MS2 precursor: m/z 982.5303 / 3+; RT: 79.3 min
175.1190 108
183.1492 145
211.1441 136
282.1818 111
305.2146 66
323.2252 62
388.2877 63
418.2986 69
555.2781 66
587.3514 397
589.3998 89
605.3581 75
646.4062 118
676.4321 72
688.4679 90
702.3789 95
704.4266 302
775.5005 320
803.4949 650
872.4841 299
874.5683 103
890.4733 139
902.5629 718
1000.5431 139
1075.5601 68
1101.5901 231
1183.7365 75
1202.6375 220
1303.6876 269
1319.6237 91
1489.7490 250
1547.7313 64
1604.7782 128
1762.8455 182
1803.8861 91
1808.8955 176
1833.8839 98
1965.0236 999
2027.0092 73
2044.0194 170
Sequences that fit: {"VDK[TMTpro]GVVPLAGTDGETTTQGLDGLLER": 0.99}
PTMs: a TMTpro tag on K3
Chemical formula: C120[13C]7H214N32[15N]2O45
Calculated mass: 2944.5678 Da
Precursor mass error: +0.4 ppm
Cleavages seen: 15 of 25
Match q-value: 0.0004
Protein: Fructose-bisphosphate aldolase C (Aldoc, P09117)
Protein positions: 109-134
Taxon: Rattus norvegicus
Precursor neutral mass: 2944.569 Da
Residues whose order the peaks leave open: V1-G4, P7-L8, G10-T11, G13-E14, G19-L20, G22-E25
Peak labels:
175.1190 108 y1
183.1492 145 internal PL-CO
211.1441 136 internal PL
282.1818 111 internal PLA
305.2146 66 whole tag
323.2252 62 ?
388.2877 63 ?
418.2986 69 ?
555.2781 66 internal PLAGTD
587.3514 397 y5
589.3998 89 internal K[TMTpro]GV
605.3581 75 internal DK[TMTpro]G
646.4062 118 ?
676.4321 72 a4
688.4679 90 internal K[TMTpro]GVV
702.3789 95 y6
704.4266 302 b4
775.5005 320 a5
803.4949 650 b5
872.4841 299 y8
874.5683 103 a6
890.4733 139 ?
902.5629 718 b6
1000.5431 139 y9
1075.5601 68 ?
1101.5901 231 y10
1183.7365 75 b9
1202.6375 220 y11
1303.6876 269 y12
1319.6237 91 ?
1489.7490 250 y14
1547.7313 64 ?
1604.7782 128 y15
1762.8455 182 y17
1803.8861 91 ?
1808.8955 176 ?
1833.8839 98 y18
1965.0236 999 ?
2027.0092 73 y20-NH3
2044.0194 170 y20

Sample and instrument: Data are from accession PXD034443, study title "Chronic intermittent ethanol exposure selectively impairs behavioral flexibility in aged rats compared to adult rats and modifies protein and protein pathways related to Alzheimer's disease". Sample origin: Rattus norvegicus. Recorded for this sample: material: hippocampus; time: young adult (8 weeks old at start); tmt mix: ethanol gavage and water gavage rats; fraction: 16. The proteins had been digested by trypsin. Data were collected on Q Exactive HF.